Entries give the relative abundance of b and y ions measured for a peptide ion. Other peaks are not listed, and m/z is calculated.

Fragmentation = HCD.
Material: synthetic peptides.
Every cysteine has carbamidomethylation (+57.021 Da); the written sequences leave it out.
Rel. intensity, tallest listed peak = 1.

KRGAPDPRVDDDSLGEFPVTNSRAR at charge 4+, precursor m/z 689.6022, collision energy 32
- 175.12|0.039 y1
- 246.16|0.004 y2
- 285.20|0.006 b2
- 413.26|0.005 b4
- 450.75|0.031 y8 2+
- 524.29|0.043 y9 2+
- 617.32|0.011 y11 2+
- 625.34|0.488 b6
- 661.83|0.006 b12 2+
- 704.38|0.009 y6
- 705.34|0.054 b13 2+
- 711.02|1.000 y19 3+
- 717.38|0.042 y13 2+
- 774.89|0.025 y14 2+
- 824.40|0.007 y23 3+
- 832.41|0.017 y15 2+
- 854.92|0.012 b16 2+
- 889.92|0.007 y16 2+
- 900.50|0.015 y8
- 939.45|0.012 y17 2+

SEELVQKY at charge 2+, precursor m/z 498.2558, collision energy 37
- 182.08|0.117 y1
- 217.08|1.000 b2
- 269.16|0.013 y4 2+
- 310.18|0.635 y2
- 346.12|0.450 b3
- 438.23|0.166 y3
- 459.21|0.096 b4
- 537.30|0.163 y4
- 558.28|0.010 b5
- 650.39|0.101 y5
- 779.43|0.106 y6
- 908.47|0.008 y7

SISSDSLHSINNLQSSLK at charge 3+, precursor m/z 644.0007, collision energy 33
- 147.11|0.302 y1
- 201.12|0.647 b2
- 260.20|0.109 y2
- 288.16|0.041 b3
- 347.23|0.080 y3
- 434.26|0.174 y4
- 490.21|0.047 b5
- 562.32|0.103 y5
- 620.84|0.314 y11 2+
- 677.38|0.064 y12 2+
- 720.89|0.101 y13 2+
- 778.41|0.120 y14 2+
- 821.92|0.128 y15 2+
- 865.44|1.000 y16 2+
- 903.49|0.141 y8
- 1016.57|0.090 y9
- 1103.61|0.270 y10
- 1240.66|0.145 y11

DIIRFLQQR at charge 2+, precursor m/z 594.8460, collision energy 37
- 175.12|0.404 y1
- 229.12|0.289 b2
- 303.18|0.073 y2
- 323.19|0.006 b5 2+
- 342.20|0.045 b3
- 424.25|0.056 y6 2+
- 431.24|0.120 y3
- 480.79|0.096 y7 2+
- 498.30|0.162 b4
- 537.33|1.000 y8 2+
- 544.32|0.186 y4
- 645.37|0.125 b5
- 691.39|0.551 y5
- 758.46|0.225 b6
- 847.49|0.014 y6
- 886.51|0.251 b7
- 1014.57|0.110 b8

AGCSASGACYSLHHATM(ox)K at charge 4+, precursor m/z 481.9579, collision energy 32
- 129.07|0.304 b2
- 147.11|0.165 y1
- 289.10|0.235 b3
- 294.15|0.114 y2
- 302.15|0.042 y5 2+
- 368.51|0.039 y9 3+
- 370.68|0.236 y6 2+
- 376.13|0.150 b4
- 395.20|0.159 y3
- 421.86|0.234 y10 3+
- 427.22|0.037 y7 2+
- 447.17|0.097 b5
- 466.23|0.188 y4
- 470.74|0.673 y8 2+
- 493.56|0.036 y13 3+
- 552.27|1.000 y9 2+
- 603.29|0.445 y5
- 632.28|0.884 y10 2+
- 662.26|0.041 b8
- 667.80|0.203 y11 2+
- 696.31|0.416 y12 2+
- 739.83|0.459 y13 2+
- 740.35|0.591 y6
- 775.35|0.059 y14 2+
- 818.86|0.172 y15 2+
- 853.43|0.095 y7
- 940.47|0.243 y8
- 1103.53|0.112 y9

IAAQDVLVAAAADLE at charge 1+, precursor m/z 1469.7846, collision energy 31
- 185.13|0.069 b2
- 256.17|0.092 b3
- 384.22|0.118 b4
- 499.25|0.290 b5
- 598.32|1.000 b6
- 711.40|0.463 b7
- 810.47|0.347 b8
- 881.51|0.305 b9
- 952.55|0.181 b10
- 1023.58|0.094 b11

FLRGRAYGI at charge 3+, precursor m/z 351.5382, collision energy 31
- 132.10|0.428 y1
- 189.12|0.138 y2
- 261.16|0.074 b2
- 315.70|1.000 b5 2+
- 351.21|0.375 b6 2+
- 396.73|0.346 y7 2+
- 417.26|0.063 b3
- 432.75|0.359 b7 2+
- 453.27|0.330 y8 2+
- 461.26|0.799 b8 2+
- 636.35|0.058 y6
- 701.42|0.077 b6
- 864.48|0.055 b7

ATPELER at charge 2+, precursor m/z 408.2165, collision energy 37
- 173.09|0.171 b2
- 175.12|0.469 y1
- 304.16|0.085 y2
- 322.17|0.362 y5 2+
- 417.25|0.680 y3
- 546.29|1.000 y4
- 643.34|0.657 y5

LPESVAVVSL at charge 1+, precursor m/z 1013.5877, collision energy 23
- 211.14|0.005 b2
- 318.20|0.006 y3
- 340.19|0.021 b3
- 417.27|0.005 y4
- 427.22|0.025 b4
- 488.31|0.013 y5
- 526.29|0.175 b5
- 587.38|0.012 y6
- 597.32|0.328 b6
- 674.41|0.020 y7
- 696.39|0.827 b7
- 795.46|1.000 b8
- 803.45|0.007 y8
- 882.49|0.213 b9
- 900.50|0.033 y9

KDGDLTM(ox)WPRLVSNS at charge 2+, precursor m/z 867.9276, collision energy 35
- 220.09|0.071 y2
- 244.13|0.370 b2
- 416.18|0.487 b4
- 529.26|0.218 b5
- 630.31|0.103 b6
- 714.87|0.169 b12 2+
- 772.43|1.000 y7
- 958.51|0.646 y8
- 1105.55|0.144 y9
- 1206.59|0.179 y10

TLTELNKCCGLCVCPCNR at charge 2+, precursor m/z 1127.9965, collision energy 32
- 445.23|0.171 b4
- 546.25|1.000 y4
- 558.31|0.105 b5
- 706.28|0.510 y5
- 792.32|0.133 y12 2+
- 805.34|0.165 y6
- 905.89|0.194 y14 2+
- 965.38|0.451 y7
- 1020.93|0.387 y16 2+
- 1135.48|0.138 y9
- 1295.51|0.442 y10
- 1455.54|0.592 y11